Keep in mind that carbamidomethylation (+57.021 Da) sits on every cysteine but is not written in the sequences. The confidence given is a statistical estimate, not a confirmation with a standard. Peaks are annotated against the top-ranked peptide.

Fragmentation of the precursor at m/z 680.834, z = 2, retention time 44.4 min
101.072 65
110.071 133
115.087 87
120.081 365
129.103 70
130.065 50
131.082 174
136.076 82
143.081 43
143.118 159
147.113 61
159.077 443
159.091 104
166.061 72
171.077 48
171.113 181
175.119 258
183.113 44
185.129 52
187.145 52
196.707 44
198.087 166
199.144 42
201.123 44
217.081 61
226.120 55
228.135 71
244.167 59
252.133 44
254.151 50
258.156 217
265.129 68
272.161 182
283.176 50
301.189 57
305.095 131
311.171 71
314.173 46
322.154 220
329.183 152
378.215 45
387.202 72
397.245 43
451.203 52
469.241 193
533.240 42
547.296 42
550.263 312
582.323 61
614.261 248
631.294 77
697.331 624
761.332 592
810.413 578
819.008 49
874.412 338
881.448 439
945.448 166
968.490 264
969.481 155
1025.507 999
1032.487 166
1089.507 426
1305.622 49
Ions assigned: Imm-F = 120.081, a2 = 131.082, Imm-Y = 136.076, internal-GL-CO = 143.118, b2 = 159.077, internal-GL = 171.113, y1 = 175.119, internal-AL = 185.129, internal-GLG = 228.135, a3 = 244.167, b3-H2O = 254.151, y2-CH4SO = 258.156, b3 = 272.161, a4 = 301.189, b4-H2O = 311.171, y2 = 322.154, b4 = 329.183, y3-CH4SO = 387.202, y3 = 451.203, b6-H2O = 469.241, y4-CH4SO = 550.263, b7-H2O = 582.323, y4 = 614.261, y5-CH4SO = 697.331, y5 = 761.332, y6-CH4SO = 810.413, y6 = 874.412, y7-CH4SO = 881.448, y7 = 945.448, y8-CH4SO = 968.490, y9-CH4SO = 1025.507, y8 = 1032.487, y9 = 1089.507
Possible sequences:
1. TGLGSALFYEM(+15.99)R	0.99
PTMs: oxidation on M11
Calculated monoisotopic mass: 1359.6493 Da
Intensity explained: 80%
Bond coverage: 10 of 11
From protein: 3-isopropylmalate dehydratase (SMACR_01760, A0A8S8ZY95)
Protein positions: 581-592
Protein's organism: Sordaria macrospora
Precursor neutral mass: 1359.653 Da
Residues the ladder does not order: T1-G2

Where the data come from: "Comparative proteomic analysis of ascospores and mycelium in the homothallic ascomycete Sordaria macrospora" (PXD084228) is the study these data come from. This one is from Sordaria macrospora. Sample details: genotype: wild type; medium: SWG medium. Digestion: trypsin. Spectra were acquired by HCD fragmentation; the instrument was Q Exactive HF.